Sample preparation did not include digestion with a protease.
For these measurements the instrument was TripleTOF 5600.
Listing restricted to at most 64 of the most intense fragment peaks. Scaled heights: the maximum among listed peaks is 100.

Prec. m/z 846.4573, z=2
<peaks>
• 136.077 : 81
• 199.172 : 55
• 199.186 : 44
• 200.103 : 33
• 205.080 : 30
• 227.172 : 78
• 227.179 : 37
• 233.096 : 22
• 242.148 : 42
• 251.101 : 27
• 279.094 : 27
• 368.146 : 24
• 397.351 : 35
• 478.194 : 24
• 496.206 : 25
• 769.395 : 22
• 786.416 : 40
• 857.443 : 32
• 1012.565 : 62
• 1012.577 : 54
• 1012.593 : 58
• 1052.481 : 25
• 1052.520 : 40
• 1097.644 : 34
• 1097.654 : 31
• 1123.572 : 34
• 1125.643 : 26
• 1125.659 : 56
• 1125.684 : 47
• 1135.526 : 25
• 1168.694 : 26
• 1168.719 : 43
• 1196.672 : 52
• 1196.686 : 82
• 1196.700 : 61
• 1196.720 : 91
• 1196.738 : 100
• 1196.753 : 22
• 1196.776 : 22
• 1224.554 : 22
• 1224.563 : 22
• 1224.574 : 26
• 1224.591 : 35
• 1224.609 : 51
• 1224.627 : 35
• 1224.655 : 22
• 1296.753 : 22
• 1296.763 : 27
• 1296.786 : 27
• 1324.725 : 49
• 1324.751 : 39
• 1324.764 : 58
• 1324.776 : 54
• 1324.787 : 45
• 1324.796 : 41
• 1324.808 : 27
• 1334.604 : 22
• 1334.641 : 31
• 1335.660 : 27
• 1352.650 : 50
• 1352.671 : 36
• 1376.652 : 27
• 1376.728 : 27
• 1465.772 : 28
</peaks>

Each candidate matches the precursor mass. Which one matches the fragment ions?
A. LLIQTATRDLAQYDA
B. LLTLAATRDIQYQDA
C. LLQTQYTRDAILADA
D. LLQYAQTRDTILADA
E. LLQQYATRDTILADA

Candidate A, LLIQTATRDLAQYDA. Match counts for b and y ions: 13 for A, 5 for B, 3 for C, 3 for D and 3 for E.

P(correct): 99%
Peak identities: Y immonium at 136.077; a(2) at 199.186; y(2) at 205.080; b(2) at 227.172; y(3) at 368.146; y(4)-H2O at 478.194; y(4) at 496.206; b(9) at 1012.577; y(9) at 1052.520; y(10) at 1123.572; b(10) at 1125.659; a(11) at 1168.719; b(11) at 1196.700; y(11) at 1224.591; a(12) at 1296.763; b(12) at 1324.764; y(12)-H2O at 1334.641; y(12)-NH3 at 1335.660; y(12) at 1352.650; y(13) at 1465.772